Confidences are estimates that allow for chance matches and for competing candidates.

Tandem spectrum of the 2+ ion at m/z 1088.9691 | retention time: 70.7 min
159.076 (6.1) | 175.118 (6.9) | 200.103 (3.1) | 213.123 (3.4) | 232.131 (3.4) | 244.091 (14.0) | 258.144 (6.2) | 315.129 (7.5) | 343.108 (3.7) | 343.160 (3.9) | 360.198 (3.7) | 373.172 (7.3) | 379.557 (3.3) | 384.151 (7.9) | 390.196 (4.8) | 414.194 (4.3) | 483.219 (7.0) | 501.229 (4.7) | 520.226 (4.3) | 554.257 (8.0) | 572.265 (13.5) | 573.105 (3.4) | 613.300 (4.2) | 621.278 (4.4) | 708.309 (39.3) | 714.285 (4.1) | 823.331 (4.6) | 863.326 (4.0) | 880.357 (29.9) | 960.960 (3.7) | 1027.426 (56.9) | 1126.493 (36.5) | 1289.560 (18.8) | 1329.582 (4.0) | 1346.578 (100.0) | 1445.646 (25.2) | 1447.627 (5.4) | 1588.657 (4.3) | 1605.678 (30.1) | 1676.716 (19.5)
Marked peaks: 175.118 y1 +R | 360.198 y3 +GQ | 520.226 y4 +C[Carbamidomethyl] | 621.278 y5 +T | 708.309 y6 +S | 823.331 y7 +D | 880.357 y8 +G | 1027.426 y9 +F | 1126.493 y10 +V | 1289.560 y11 +Y | 1346.578 y12 +G | 1445.646 y13 +V | 1605.678 y14 +C[Carbamidomethyl] | 1676.716 y15 +A | 159.076 b2 +SA | 258.144 b3 +V | 373.172 b4 +D | 501.229 b5 +Q | 572.265 b6 +A | 863.326 y8-NH3 | 1588.657 y14-NH3 | 483.219 b5-H2O | 554.257 b6-H2O | 714.285 b7-H2O | 200.103 QA internal | 244.091 DQ internal | 315.129 DQA internal | 343.160 VDQ internal
Best hit: SAVDQAC[Carbamidomethyl]VGYVFGDSTC[Carbamidomethyl]GQR
Estimated probability: 99%
Molecular formula: C89H137N27O33S2 | Theoretical neutral mass: 2175.9314 Da | Precursor mass error: -3.5 ppm | Matched intensity: 90% | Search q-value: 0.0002 | Source protein: Sterol carrier protein 2 (SCP2, P22307) | Residues: 55-74 | Stretches of unproven order: S1-A2, G18-Q19

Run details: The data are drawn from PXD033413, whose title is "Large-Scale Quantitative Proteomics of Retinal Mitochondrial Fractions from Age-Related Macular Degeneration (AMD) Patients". Taxonomy: Homo sapiens. Label-free quantitative proteomics of organelle (mitochondria)-enriched fractions of retinal pigment epithelium from human donor eyes, comparing donors without AMD (Minnesota Grading System stage 1) with donors with early AMD (stage 2). The aim is to find dysregulation of the RPE mitochondrial proteome during the transition from healthy aging to early AMD. Conditions of this sample: material: retinal pigment epithelium, organelle-enriched fraction; clinical group: early AMD (Minnesota Grading System stage 2). Enzyme: trypsin. The instrument was Orbitrap Fusion Lumos.